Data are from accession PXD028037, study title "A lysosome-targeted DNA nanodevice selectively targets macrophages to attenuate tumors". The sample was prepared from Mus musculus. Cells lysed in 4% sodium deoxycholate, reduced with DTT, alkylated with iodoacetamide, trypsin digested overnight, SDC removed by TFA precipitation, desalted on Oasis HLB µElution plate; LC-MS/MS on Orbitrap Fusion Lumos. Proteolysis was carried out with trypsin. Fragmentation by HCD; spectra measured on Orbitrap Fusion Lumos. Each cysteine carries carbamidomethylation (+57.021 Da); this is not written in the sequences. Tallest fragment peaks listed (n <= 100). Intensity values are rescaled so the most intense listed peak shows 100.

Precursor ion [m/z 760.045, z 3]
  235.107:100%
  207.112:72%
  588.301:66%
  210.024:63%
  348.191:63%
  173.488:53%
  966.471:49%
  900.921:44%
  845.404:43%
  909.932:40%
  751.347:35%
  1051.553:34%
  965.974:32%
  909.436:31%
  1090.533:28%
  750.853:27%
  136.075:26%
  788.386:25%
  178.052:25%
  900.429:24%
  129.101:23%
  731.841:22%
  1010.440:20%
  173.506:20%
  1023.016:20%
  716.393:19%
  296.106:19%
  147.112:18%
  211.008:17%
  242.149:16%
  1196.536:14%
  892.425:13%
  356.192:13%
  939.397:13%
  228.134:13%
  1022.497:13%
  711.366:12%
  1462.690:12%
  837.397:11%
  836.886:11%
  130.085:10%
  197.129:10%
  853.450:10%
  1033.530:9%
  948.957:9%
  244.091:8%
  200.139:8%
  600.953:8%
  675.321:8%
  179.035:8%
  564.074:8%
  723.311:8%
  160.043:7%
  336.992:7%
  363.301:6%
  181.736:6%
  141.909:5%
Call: AYLLQNLNEEGSTEKPSQEK
How sure: near certain, 99%
Competing matches: none
Mods: none
Elemental formula: C97H156N26O37
Theoretical neutral mass: 2277.1125 Da
Intensity explained: 64%
Bond coverage: 11 of 19
From protein: E3 ubiquitin-protein ligase UBR4 (Ubr4, A2AN08)
Taxon: Mus musculus
Measured neutral mass: 2277.113 Da
Order taken from the database: A1-Y2, N8-E10, S12-E14, P16-E19
Matched peaks:
147.11 y1
588.30 y5
716.39 y6
1033.53 y9
1090.53 y10
1462.69 y13
731.84 y13++
788.39 y14++
845.40 y15++
909.44 y16++
965.97 y17++
1022.50 y18++
235.11 b2
348.19 b3
129.10 y1-H2O
130.09 y1-NH3
723.31 y13-NH3++
836.89 y15-NH3++
900.43 y16-H2O++
900.92 y16-NH3++
837.40 b15-NH3++
207.11 a2
200.14 internal-NL-CO
228.13 internal-NL
242.15 internal-LQ
356.19 internal-LQN
136.08 imm(Y)
909.93 y16++ M+1
966.47 y17++ M+1